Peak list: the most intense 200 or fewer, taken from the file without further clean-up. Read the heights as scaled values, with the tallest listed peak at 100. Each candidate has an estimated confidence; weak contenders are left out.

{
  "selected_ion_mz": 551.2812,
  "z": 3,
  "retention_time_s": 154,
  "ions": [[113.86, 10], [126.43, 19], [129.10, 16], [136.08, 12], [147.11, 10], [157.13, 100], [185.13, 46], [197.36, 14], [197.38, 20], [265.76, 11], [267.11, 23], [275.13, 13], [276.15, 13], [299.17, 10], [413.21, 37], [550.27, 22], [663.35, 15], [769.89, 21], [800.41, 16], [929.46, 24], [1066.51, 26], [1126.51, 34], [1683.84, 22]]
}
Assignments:
129.10	y1-H2O
147.11	y1
157.13	a2
185.13	b2
267.11	internal-HE
275.13	internal-HH
276.15	y2
299.17	b3
413.21	y3
663.35	y5
800.41	y6
929.46	y7
1066.51	y8
Top candidate: LANSSLHEHLHHEK, 0.99
Calculated mass: 1650.8227 Da
Precursor error: -0.5 ppm
Bonds covered: 9 of 13
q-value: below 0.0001
Protein: Phospholipase (SMACR_01204, A0A8S8ZX26)
Protein positions: 37-50
Protein's organism: Sordaria macrospora
Precursor neutral mass: 1650.822 Da

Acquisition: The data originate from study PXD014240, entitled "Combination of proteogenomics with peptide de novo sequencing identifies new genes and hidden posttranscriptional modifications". Sample species: Sordaria macrospora. Enzyme used for proteolysis: trypsin.